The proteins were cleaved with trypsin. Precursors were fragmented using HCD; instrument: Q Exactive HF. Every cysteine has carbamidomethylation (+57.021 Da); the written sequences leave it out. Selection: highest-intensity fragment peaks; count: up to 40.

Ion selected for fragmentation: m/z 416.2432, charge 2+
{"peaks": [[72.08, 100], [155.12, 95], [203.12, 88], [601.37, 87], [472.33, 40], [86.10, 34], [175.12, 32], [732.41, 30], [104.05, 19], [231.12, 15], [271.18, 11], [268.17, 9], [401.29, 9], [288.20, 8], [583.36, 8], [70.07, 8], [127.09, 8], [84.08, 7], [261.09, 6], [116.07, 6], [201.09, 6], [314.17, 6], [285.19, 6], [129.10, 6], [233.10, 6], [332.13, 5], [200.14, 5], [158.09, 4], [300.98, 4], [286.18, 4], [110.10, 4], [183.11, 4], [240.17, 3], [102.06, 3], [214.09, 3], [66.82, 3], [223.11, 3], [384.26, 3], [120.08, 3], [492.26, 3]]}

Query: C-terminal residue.
It is arginine (R).

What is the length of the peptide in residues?
It contains 7 residues.

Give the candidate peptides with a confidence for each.
VMEAILR
Estimated probability: 99%
Close rivals: none

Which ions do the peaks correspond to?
{"175.12": "y1", "288.20": "y2", "401.29": "y3", "472.33": "y4", "601.37": "y5", "732.41": "y6", "231.12": "b2", "158.09": "y1-NH3", "271.18": "y2-NH3", "384.26": "y3-NH3", "583.36": "y5-H2O", "203.12": "a2", "201.09": "int. EA", "233.10": "int. ME-CO", "261.09": "int. ME", "314.17": "int. EAI", "332.13": "int. MEA", "72.08": "immonium V", "86.10": "immonium L/I", "102.06": "immonium E", "104.05": "immonium M"}